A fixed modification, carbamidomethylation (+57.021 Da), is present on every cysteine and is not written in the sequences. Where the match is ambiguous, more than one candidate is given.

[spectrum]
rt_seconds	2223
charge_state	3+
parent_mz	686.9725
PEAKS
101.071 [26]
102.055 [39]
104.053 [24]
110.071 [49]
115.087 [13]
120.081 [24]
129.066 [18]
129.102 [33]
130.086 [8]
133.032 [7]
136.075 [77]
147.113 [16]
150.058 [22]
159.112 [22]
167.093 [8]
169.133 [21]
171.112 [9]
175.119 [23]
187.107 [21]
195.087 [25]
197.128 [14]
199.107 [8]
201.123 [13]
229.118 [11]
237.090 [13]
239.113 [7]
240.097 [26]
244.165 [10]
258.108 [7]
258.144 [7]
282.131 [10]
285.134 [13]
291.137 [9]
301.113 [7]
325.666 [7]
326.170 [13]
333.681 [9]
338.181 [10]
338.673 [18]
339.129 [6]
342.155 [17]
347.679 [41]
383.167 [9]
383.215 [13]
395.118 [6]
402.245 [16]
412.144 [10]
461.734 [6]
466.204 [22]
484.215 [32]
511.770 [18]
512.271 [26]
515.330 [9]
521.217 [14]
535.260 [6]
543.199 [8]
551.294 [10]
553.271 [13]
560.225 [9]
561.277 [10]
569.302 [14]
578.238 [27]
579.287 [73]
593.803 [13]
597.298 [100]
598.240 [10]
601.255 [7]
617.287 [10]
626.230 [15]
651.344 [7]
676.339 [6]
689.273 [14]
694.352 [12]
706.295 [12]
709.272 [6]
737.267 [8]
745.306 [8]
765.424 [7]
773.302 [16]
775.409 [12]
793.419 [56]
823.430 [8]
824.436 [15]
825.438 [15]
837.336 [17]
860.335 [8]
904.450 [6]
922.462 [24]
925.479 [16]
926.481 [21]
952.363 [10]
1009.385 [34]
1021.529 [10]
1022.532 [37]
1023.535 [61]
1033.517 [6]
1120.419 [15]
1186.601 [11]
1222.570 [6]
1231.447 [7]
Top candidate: SGTHTLPVEQGDMQGHFSM
Probability correct: 0.99
Not ruled out: none
Calculated mass: 2057.8935 Da | Cleavages seen: 14 of 18 | From protein: Alpha-2-macroglobulin (A2M, Q7SIH1) | Protein positions: 508-526 | Species: Bos taurus | Observed mass: 2057.896 Da | Specificity: one end was not made by the enzyme
Labelled peaks: 101.071 imm(Q), 102.055 imm(E), 104.053 imm(M), 110.071 imm(H), 120.081 imm(F), 150.058 y1+, 167.093 internal-GH-CO, 169.133 internal-PV-CO, 195.087 internal-GH, 197.128 internal-PV, 201.123 internal-VE-CO, 229.118 internal-VE, 237.090 y2+, 239.113 internal-TH, 240.097 internal-EQ-H2O, 258.108 internal-EQ, 285.134 internal-HF, 301.113 internal-QGD, 326.170 internal-PVE, 338.673 b7-H2O++, 342.155 internal-GHF, 347.679 b7++, 383.167 b4+, 461.734 b9++, 466.204 b5-H2O+, 484.215 b5+, 521.217 y4+, 560.225 y5-H2O+, 569.302 a6+, 578.238 y5+, 579.287 b6-H2O+, 597.298 b6+, 676.339 b7-H2O+, 689.273 y6-NH3+, 694.352 b7+, 706.295 y6+, 765.424 a8+, 775.409 b8-H2O+, 793.419 b8+, 837.336 y7+, 904.450 b9-H2O+, 922.462 b9+, 952.363 y8+, 1009.385 y9+, 1120.419 y10-NH3+, 1222.570 b12+

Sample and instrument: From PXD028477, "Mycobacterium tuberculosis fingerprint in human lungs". The study covers Homo sapiens and Mycobacterium tuberculosis H37Rv. The sample: material: exhaled breath condensate; extract: total protein, trypsin digest. The proteins were cleaved with trypsin. The instrument in this experiment was Q Exactive HF-X.